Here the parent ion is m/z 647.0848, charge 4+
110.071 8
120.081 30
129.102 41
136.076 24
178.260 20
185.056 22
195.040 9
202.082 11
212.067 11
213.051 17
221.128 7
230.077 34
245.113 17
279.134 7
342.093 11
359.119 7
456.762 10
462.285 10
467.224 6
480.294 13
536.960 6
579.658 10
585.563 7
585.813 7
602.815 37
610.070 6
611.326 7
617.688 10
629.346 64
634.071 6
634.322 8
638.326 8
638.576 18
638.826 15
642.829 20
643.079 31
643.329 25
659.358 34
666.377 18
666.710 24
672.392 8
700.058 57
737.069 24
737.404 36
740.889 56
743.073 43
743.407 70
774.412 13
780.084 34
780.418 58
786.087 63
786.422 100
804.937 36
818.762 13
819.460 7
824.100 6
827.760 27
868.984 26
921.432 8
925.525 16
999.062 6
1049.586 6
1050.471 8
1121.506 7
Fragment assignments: {"y(2)+": 279.134, "y(7)++": 456.762, "y(9)++": 602.815, "y(10)++": 659.358, "y(11)++": 740.889, "y(12)++": 804.937, "y(12)+++": 536.960, "y(13)++": 868.984, "y(13)+++": 579.658, "y(14)++": 925.525, "y(15)++": 999.062, "y(15)+++": 666.377, "y(16)++": 1049.586, "y(16)+++": 700.058, "y(17)+++": 743.073, "y(18)+++": 786.087, "y(19)+++": 824.100, "b(2)+": 230.077, "b(3)+": 359.119, "b(2)-H2O+": 212.067, "b(2)-NH3+": 213.051, "b(3)-NH3+": 342.093, "a(2)+": 202.082, "parent-NH3++++": 642.829, "imm(H)": 110.071, "imm(F)": 120.081, "imm(Y)": 136.076, "parent-NH3++++ 13C": 643.079, "parent-NH3++++ 13C2": 643.329, "y(15)+++ 13C": 666.710, "y(17)+++ 13C": 743.407, "y(18)+++ 13C": 786.422}
Peptide call: DNEETFLKKYLYEIARRHPY, probability 0.99
Calculated monoisotopic mass: 2584.3074 Da
Share of listed intensity explained: 61%
Bond coverage: 13 of 19
From protein: Albumin (ALB, P02768)
Position in protein: 153-172
Species: Homo sapiens

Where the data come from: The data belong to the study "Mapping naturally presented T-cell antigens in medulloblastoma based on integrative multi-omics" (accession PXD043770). Sample source (organism): Homo sapiens. Which protease was used? None; the peptides were measured undigested. Run on Orbitrap Fusion Lumos, fragmented with HCD.